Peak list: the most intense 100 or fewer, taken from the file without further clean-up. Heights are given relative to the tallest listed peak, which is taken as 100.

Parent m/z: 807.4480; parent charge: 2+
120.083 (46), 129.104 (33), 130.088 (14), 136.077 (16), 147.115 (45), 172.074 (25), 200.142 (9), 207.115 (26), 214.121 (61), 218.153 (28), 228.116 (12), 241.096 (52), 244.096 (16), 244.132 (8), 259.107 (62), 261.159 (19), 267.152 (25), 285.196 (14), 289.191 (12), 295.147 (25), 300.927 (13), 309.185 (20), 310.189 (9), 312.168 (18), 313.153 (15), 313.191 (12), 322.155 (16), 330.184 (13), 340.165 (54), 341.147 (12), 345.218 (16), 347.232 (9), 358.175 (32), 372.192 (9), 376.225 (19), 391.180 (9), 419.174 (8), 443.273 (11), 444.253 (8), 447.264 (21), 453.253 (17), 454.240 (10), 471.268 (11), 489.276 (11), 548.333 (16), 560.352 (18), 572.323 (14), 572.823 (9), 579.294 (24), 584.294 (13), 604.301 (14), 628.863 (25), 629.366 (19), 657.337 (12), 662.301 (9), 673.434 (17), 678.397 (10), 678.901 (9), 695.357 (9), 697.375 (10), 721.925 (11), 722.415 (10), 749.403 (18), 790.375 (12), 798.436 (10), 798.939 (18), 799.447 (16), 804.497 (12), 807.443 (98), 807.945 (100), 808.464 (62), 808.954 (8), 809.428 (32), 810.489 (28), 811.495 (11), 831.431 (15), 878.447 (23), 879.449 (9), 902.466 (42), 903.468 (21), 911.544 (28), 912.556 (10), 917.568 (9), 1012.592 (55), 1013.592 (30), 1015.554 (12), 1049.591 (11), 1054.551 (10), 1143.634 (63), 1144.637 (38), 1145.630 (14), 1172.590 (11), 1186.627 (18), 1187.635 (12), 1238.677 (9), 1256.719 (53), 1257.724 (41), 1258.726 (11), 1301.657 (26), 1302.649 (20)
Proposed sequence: GNSVLMTTHLLASAAK, very strong, 99%
Mods: none
Elemental formula: C69H120N20O22S
Calculated monoisotopic mass: 1612.8607 Da
Mass error: +12.9 ppm
Precursor neutral mass: 1612.881 Da
Order not shown by the fragments: G1-N2
Peak identities: 807.945 precursor++ 13C, 807.443 precursor++, 1143.634 y(11)+, 259.107 b(3)+, 1012.592 y(10)+, 340.165 b(4)-H2O+, 1256.719 y(12)+, 241.096 b(3)-H2O+, 147.115 y(1)+, 1257.724 y(12)+ 13C, 1144.637 y(11)+ 13C, 129.104 y(1)-H2O+, 358.175 b(4)+, 1013.592 y(10)+ 13C, 810.489 y(8)+, 218.153 y(2)+, 911.544 y(9)+, 172.074 b(2)+, 628.863 y(12)++, 447.264 y(5)+, 629.366 y(12)++ 13C, 376.225 y(4)+, 560.352 y(6)+, 798.939 precursor-NH3++, 453.253 b(5)-H2O+, 673.434 y(7)+, 799.447 precursor-NH3++ 13C, 130.088 y(1)-NH3+, 572.323 y(11)++, 584.294 b(6)-H2O+, 330.184 a(4)+, 289.191 y(3)+, 341.147 b(4)-NH3+, 811.495 y(8)+ 13C, 1258.726 y(12)+ 13C2, 1054.551 b(10)+, 454.240 b(5)-NH3+, 798.436 precursor-H2O++, 678.397 y(13)++, 1238.677 b(12)+, 200.142 y(2)-H2O+, 678.901 y(13)++ 13C, 572.823 y(11)++ 13C

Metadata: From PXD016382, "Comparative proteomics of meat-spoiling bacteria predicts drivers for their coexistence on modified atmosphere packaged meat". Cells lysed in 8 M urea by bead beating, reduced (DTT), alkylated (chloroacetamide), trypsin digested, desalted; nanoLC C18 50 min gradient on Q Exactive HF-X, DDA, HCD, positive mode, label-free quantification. Experimental condition: material: bacterial cells; medium: meat simulation medium; time: exponential growth phase. Protease for the digest: trypsin. Mass spectrometer: Q Exactive HF-X. Fragmentation method: HCD.